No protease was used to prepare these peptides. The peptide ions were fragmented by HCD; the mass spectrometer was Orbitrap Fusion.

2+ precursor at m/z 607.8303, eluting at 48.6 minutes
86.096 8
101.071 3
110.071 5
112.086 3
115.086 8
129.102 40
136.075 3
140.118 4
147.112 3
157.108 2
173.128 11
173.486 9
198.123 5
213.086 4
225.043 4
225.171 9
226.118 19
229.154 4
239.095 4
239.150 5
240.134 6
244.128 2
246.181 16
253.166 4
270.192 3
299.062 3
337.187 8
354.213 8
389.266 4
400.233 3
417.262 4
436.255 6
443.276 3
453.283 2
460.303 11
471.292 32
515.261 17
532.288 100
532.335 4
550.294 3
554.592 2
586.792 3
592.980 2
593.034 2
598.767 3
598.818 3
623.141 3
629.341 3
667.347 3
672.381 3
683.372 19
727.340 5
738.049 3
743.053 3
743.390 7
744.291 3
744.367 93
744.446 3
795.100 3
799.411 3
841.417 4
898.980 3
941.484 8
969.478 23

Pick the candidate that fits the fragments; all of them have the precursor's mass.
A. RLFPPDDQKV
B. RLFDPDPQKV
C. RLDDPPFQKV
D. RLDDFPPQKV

The answer is RLFDPDPQKV, option B.

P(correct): 99%
Explained peaks: y2+ (246.181) | y4+ (471.292) | y6+ (683.372) | b2+ (270.192) | b3+ (417.262) | b4+ (532.288) | b5+ (629.341) | b6+ (744.367) | b7+ (841.417) | b8+ (969.478) | y2-NH3+ (229.154) | y4-H2O+ (453.283) | b2-NH3+ (253.166) | b3-NH3+ (400.233) | b4-NH3+ (515.261) | b6-NH3+ (727.340) | a3+ (389.266) | a8+ (941.484) | prec-H2O++ (598.818) | int PQ-CO (198.123) | int DP (213.086) | int PQ (226.118) | int PQK (354.213) | imm(L/I) (86.096) | imm(Q) (101.071) | imm(R-NH3) (112.086)